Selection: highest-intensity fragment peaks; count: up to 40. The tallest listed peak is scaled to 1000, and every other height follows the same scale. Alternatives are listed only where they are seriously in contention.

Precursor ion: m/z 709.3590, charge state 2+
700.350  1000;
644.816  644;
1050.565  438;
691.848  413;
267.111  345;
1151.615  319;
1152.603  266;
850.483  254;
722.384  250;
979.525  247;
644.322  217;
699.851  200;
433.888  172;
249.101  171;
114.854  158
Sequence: EHTAEKAAYLER - fairly high
Mods: none; Theoretical neutral mass: 1416.6997 Da; Precursor mass error: +2.6 ppm; Share of listed intensity explained: 59%; Protein: AhpF (DEACI_0421, A0A8S0Y1W2); Residues: 97-108; Protein's organism: Acididesulfobacillus acetoxydans; Stretches of unproven order: E1-H2, A7-R12
Ions assigned: b2-H2O (249.101), b2 (267.111), prec-H2O++ (700.350), y6 (722.384), y7 (850.483), y8 (979.525), y9 (1050.565), y10 (1151.615)

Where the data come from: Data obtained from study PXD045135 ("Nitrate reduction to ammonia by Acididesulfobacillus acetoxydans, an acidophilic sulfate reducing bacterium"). The sample analysed here came from Acididesulfobacillus acetoxydans. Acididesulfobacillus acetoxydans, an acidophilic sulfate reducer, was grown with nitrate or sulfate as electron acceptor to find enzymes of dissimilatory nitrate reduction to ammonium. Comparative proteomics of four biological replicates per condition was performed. The sample: strain: DSM 29876; material: cells; medium: anoxic basal medium with glycerol and yeast extract; time: mid-exponential phase; treatment: nitrate as electron acceptor (20 mM nitrate). Peptides were generated by digestion with trypsin. Acquired on Orbitrap Exploris 480 with HCD.